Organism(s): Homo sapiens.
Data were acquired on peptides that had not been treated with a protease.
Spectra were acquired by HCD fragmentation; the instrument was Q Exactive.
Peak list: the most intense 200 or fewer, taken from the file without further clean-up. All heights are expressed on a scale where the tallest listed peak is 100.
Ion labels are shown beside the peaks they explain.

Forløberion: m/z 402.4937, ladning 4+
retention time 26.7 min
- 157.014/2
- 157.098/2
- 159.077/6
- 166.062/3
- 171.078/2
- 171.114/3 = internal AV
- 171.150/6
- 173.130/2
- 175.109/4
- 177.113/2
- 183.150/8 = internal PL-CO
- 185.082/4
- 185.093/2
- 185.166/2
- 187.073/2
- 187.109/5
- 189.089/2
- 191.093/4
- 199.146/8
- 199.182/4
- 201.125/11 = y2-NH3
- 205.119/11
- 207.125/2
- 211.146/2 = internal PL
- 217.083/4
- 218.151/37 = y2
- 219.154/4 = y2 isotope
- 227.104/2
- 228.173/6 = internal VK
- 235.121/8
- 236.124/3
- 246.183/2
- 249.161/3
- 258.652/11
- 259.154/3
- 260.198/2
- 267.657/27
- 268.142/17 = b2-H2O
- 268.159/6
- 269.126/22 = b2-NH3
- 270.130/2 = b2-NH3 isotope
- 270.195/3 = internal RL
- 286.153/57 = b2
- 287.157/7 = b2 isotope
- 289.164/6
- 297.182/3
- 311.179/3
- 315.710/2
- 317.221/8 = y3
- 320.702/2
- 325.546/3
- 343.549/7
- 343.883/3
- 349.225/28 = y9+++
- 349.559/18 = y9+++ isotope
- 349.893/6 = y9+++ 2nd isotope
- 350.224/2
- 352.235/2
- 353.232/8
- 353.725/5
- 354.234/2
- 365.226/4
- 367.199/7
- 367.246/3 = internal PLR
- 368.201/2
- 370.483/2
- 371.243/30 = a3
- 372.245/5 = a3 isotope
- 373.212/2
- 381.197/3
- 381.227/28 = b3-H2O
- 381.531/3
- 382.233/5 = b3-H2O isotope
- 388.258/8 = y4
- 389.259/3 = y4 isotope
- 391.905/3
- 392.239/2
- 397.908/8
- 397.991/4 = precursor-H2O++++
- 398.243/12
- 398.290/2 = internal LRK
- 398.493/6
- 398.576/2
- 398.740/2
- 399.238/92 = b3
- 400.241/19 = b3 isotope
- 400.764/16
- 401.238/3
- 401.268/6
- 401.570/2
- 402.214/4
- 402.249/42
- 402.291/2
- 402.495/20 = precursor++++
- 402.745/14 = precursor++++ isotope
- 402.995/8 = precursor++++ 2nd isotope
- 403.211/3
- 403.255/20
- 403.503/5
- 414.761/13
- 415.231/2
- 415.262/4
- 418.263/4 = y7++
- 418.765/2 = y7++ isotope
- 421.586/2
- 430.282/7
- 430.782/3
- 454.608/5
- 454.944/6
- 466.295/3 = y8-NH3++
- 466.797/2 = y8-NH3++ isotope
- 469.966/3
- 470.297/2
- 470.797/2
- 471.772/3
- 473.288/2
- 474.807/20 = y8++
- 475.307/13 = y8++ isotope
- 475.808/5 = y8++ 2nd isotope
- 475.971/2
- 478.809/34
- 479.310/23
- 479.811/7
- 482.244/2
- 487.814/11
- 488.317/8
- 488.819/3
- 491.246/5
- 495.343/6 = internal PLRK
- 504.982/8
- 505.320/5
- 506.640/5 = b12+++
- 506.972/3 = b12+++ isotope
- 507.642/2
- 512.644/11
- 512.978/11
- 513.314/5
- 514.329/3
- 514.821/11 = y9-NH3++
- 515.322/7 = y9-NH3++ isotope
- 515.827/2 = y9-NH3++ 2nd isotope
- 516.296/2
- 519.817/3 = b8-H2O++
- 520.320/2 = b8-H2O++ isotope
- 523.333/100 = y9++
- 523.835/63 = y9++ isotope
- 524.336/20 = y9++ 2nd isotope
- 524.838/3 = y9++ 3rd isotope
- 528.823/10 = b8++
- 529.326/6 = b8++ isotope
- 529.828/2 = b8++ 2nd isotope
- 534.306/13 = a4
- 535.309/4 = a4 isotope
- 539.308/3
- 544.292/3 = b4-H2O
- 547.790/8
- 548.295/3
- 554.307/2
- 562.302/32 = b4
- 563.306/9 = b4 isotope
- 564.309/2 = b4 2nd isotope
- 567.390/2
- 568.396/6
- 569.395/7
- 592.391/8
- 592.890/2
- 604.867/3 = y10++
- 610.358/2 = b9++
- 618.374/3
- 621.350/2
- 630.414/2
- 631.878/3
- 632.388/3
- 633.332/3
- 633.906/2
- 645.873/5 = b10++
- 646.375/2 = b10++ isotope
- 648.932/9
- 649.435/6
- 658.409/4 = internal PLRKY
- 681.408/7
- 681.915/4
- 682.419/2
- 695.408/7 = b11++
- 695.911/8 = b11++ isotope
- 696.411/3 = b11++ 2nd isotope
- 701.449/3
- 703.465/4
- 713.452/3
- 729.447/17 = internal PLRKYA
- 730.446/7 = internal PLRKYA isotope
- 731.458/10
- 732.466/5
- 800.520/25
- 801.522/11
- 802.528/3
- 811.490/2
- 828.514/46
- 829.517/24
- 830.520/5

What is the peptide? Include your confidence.
ERLYPLRKYAVKA (firm, 99%)

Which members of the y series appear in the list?
y2, y3, y4, y7, y8, y9 and y10.

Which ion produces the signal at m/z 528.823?
Peak m/z 528.823 -> b8++: the first 8 residues (ERLYPLRK), charge 2+.

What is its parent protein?
Large ribosomal subunit protein uL29 (RPL35, P42766), residues 111 to 123.